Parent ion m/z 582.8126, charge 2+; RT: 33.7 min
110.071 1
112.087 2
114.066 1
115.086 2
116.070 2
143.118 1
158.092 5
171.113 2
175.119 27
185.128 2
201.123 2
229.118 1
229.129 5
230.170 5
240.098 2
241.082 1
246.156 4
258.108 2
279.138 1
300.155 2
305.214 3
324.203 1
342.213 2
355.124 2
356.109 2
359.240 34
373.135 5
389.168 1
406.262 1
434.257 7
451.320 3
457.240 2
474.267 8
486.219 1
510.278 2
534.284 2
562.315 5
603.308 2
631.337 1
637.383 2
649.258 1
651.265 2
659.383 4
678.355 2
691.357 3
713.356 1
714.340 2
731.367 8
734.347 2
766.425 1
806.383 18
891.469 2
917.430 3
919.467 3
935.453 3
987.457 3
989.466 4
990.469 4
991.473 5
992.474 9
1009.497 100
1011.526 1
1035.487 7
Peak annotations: 112.087 [imm(R-NH3)], 158.092 [y1-NH3], 175.119 [y1], 229.129 [y2-NH3], 246.156 [y2], 300.155 [int. DLA], 305.214 [intact tag], 342.213 [y3-NH3], 355.124 [int. QED-H2O], 359.240 [y3], 373.135 [int. QED], 406.262 [a1], 434.257 [b1], 457.240 [y4-NH3], 474.267 [y4], 486.219 [int. QEDL], 562.315 [b2], 603.308 [y5], 691.357 [b3], 713.356 [y6-H2O], 714.340 [y6-NH3], 731.367 [y6], 806.383 [b4], 891.469 [a5], 919.467 [b5]
Ranking:
1. [TMTpro]-EQEDLAR (prob. 0.99)
PTMs: a TMTpro tag on the N-terminus | Chemical formula: C42[13C]7H82N12[15N]2O18 | Precursor error: -0.1 ppm | Explained intensity: 45% | Taxon: Mus musculus | Residues the ladder does not order: none

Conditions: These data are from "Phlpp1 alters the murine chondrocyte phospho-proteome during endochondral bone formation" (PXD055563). This sample is of Mus musculus origin. The sample: material: chondrocytes; extract: total protein (unenriched); fraction: 04. Digested with trypsin. The spectra were recorded on Orbitrap Fusion Lumos.